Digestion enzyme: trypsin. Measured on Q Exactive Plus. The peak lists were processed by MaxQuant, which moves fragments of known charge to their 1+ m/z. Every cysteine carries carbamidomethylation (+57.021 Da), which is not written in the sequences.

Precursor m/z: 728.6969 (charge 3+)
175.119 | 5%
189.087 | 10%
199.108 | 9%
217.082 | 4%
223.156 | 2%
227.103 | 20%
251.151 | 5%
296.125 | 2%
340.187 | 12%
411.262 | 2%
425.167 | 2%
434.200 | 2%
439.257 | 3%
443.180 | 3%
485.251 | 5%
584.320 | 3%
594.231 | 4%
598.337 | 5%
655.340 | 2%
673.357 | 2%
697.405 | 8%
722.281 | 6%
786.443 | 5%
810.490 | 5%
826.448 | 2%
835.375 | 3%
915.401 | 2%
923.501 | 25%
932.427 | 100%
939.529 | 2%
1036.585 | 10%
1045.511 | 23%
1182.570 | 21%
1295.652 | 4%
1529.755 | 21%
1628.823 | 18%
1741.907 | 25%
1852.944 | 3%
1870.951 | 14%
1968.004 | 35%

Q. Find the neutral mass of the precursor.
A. In daltons, 2183.069, from (m/z − 1.00728) × 3.

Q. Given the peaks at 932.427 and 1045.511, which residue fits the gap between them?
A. Here the gap is 113.084, a match for leucine or isoleucine (L/I) with its residue mass of 113.084.

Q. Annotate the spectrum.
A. 175.12 [y1 +R], 434.20 [y4 +GSD], 594.23 [y5 +C], 835.38 [y7 +IQ], 932.43 [y8 +P], 1045.51 [y9 +L], 1182.57 [y10 +H], 1295.65 [y11 +L], 1529.76 [y13 +SF], 1628.82 [y14 +V], 1741.91 [y15 +L], 1870.95 [y16 +E], 1968.00 [y17 +P], 217.08 [b2 +DT], 443.18 [b4 +PE], 915.40 [y8-NH3], 1852.94 [y16-H2O], 296.13 [b3-H2O], 425.17 [b4-H2O], 189.09 [a2], 199.11 [internal-TP], 223.16 [internal-LH-CO], 227.10 [internal-PE], 251.15 [internal-LH], 340.19 [internal-PEL], 439.26 [internal-PELV], 485.25 [internal-SFLH], 673.36 [internal-PELVSF]

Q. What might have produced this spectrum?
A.
1) DTPELVSFLHLPIQCGSDR [0.99]

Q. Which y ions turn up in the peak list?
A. y1, y4, y5, y7, y8, y9, y10, y11, y13, y14, y15, y16 and y17.

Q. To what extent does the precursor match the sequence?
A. Theoretical m/z 728.6966; mass error +0.4 ppm.

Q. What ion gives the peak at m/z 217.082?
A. For m/z 217.082, the assignment is b2: the first 2 residues (DT), charge 1+.

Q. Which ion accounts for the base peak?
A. m/z 932.427, ion y8, the last 8 residues (PIQCGSDR), charge 1+.